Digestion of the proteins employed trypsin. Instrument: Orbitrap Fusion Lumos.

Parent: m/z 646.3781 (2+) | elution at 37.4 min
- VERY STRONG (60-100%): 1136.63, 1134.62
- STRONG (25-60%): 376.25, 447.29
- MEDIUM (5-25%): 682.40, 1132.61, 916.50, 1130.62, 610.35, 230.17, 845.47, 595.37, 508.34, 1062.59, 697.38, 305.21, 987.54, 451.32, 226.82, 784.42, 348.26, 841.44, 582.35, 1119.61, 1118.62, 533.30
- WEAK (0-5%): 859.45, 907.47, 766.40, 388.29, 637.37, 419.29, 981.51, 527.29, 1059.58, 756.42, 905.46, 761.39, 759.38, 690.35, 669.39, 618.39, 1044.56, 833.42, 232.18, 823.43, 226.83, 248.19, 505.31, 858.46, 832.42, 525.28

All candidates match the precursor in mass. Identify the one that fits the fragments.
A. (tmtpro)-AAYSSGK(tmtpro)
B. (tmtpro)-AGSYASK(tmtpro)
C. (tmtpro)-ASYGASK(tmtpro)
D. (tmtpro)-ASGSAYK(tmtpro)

A fits best.

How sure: confident
Labelled peaks: 451.32 = y1, 508.34 = y2, 595.37 = y3, 682.40 = y4, 845.47 = y5, 916.50 = y6, 376.25 = b1, 447.29 = b2, 610.35 = b3, 697.38 = b4, 784.42 = b5, 841.44 = b6, 766.40 = b5-H2O, 823.43 = b6-H2O, 348.26 = a1, 419.29 = a2, 582.35 = a3, 669.39 = a4, 756.42 = a5, 637.37 = p-H2O^2+, 305.21 = cleaved tag